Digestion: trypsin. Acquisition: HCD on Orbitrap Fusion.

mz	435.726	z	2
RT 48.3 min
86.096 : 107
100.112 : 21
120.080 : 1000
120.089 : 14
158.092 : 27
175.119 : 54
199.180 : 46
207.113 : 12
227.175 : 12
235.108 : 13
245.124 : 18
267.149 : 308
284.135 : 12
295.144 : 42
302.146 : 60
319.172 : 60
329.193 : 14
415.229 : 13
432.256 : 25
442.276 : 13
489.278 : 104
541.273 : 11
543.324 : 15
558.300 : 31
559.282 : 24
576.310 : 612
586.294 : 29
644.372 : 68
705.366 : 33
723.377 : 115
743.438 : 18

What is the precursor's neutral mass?
869.437 Da; that is (m/z − 1.00728) times 2.

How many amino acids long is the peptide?
8 amino acid residues.

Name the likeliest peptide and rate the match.
FFSGIGSR
Match confidence: 99%

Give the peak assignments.
86.096 → imm L/I
120.080 → imm F
158.092 → y1-NH3
175.119 → y1
207.113 → FS-CO internal
235.108 → FS internal
245.124 → y2-NH3
267.149 → a2
295.144 → b2
302.146 → y3-NH3
319.172 → y3
415.229 → y4-NH3
432.256 → y4
489.278 → y5
558.300 → y6-H2O
559.282 → y6-NH3
576.310 → y6
705.366 → y7-H2O
723.377 → y7

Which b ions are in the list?
b2.

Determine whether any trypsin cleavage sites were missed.
No.

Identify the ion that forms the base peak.
mz=120.080; ion=imm F; description=the immonium ion of phenylalanine

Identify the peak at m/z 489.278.
What appears at m/z 489.278 is y5, namely the last 5 residues (GIGSR), charge 1+.